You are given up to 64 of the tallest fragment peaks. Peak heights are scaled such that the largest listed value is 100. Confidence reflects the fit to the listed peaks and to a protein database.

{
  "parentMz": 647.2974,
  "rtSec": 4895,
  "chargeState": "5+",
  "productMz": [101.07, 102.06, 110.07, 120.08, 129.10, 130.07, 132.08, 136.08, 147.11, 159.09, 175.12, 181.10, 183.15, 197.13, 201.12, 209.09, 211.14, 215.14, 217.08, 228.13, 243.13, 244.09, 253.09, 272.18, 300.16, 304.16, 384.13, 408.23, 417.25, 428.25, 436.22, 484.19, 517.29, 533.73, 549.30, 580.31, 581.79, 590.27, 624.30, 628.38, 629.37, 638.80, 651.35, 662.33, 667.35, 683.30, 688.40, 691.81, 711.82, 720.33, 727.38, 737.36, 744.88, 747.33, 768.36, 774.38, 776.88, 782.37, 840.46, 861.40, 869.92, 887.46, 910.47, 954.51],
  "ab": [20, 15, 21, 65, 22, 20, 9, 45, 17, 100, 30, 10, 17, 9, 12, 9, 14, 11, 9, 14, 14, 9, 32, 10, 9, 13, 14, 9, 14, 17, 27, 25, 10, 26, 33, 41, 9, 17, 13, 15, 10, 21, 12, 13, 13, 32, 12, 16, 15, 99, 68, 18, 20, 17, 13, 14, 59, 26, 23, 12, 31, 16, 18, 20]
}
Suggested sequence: DHMVTMHDVLDAQWLYDNHKDESYLR at M+1
Confidence in the match: 90%
Molecular formula: C141H207N39O45S2
Cleavages seen: 14 of 25
Fragment ions: Imm-Q (101.07); Imm-E (102.06); Imm-H (110.07); Imm-Y (136.08); Imm-W (159.09); y1 (175.12); internal VT (201.12); internal ES (217.08); b2 (253.09); internal LDA (300.16); y7+++ (304.16); b3 (384.13); b8++ (484.19); b9++ (533.73); b10++ (590.27); y10++ (638.80); y5 (667.35); b12++ (683.30); y11-NH3++ (711.82); y11++ (720.33); b13++ (747.33); y12-NH3++ (768.36); y12++ (776.88); y6 (782.37); y13-NH3++ (861.40); y13++ (869.92); y7 (910.47)

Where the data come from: This one is from Homo sapiens. Enzymatic digestion was performed using trypsin. The technique used to fragment the peptides was HCD.